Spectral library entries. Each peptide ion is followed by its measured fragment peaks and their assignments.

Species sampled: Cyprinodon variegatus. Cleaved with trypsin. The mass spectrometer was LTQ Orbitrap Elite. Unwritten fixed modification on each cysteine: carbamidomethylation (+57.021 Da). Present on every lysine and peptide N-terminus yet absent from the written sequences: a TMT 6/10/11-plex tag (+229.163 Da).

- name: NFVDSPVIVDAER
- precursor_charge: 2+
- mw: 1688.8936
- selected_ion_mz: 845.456
m/e  I(rel)  Ion
115.317  9
150.840  8
175.119  40  y(1)
197.128  13
199.473  8
230.170  56  cleaved tag
251.247  62
253.241  48
255.249  100
255.261  46
257.255  21
257.267  22
259.261  17
261.268  16
344.213  37  b(1)
375.198  46  y(3)
429.089  58
445.719  9
473.482  10
491.281  22  b(2)
545.003  9
590.346  10  b(3)
705.375  41  b(4)
774.392  10  b(5)-H2O
792.407  31  b(5)
795.509  10
876.740  12
898.492  18  y(8)
942.619  11
985.439  11
985.529  53  y(9)
1099.518  14
1382.248  13
1399.713  13
1459.798  15
1518.034  13
1529.701  16
1534.773  14
1551.735  13
1599.811  15
Assignment confidence: firm, 99%

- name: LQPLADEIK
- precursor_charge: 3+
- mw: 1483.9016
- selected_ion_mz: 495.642
m/e  I(rel)  Ion
102.055  7  immonium E
110.071  16
120.081  4
173.150  2
183.149  7  int. PL-CO
211.144  3  int. PL
217.082  3  int. DE-CO
217.134  5
230.170  19  cleaved tag
245.077  3  int. DE
245.129  9
251.248  28
253.242  13
255.249  24
255.261  9
257.267  5
259.274  7
315.259  7  a(1)
343.254  26  b(1)
358.213  6  y(4)-H2O 2+
360.281  12
376.276  44  y(1)
420.207  3
429.090  6
443.318  13  a(2)
471.313  100  b(2)
472.256  6
473.329  11
489.360  18  y(2)
600.391  3  y(3)-H2O
601.299  9
618.402  8  y(3)
653.455  5  a(4)
681.451  9  b(4)
730.340  3
733.428  7  y(4)
752.486  2  b(5)
804.462  7  y(5)
867.513  9  b(6)
1416.614  2
Assignment confidence: firm, 99%

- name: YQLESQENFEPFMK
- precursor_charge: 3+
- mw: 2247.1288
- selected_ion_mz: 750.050
m/e  I(rel)  Ion
120.081  32  immonium F
226.083  18
230.170  47  cleaved tag
253.242  39
253.254  30
255.248  41
255.261  38
257.255  34
376.275  33  y(1)
393.232  23  b(1)
429.090  100
507.314  29  y(2)
521.291  71  b(2)
634.376  80  b(3)
654.382  28  y(3)
763.417  71  b(4)
850.452  21  b(5)
871.497  41
880.478  24  y(5)
915.400  19
1049.720  18
1095.305  18
1136.361  20
1194.027  19
1207.289  19
1251.960  21
1269.627  21
1348.281  19
1361.617  21
1394.688  20
1439.605  23
1497.695  88  b(10)
1543.925  21
1574.243  22
1654.125  23
1664.681  28
1720.758  27
1785.370  26
1841.482  21
1909.386  25
Assignment confidence: firm, 99%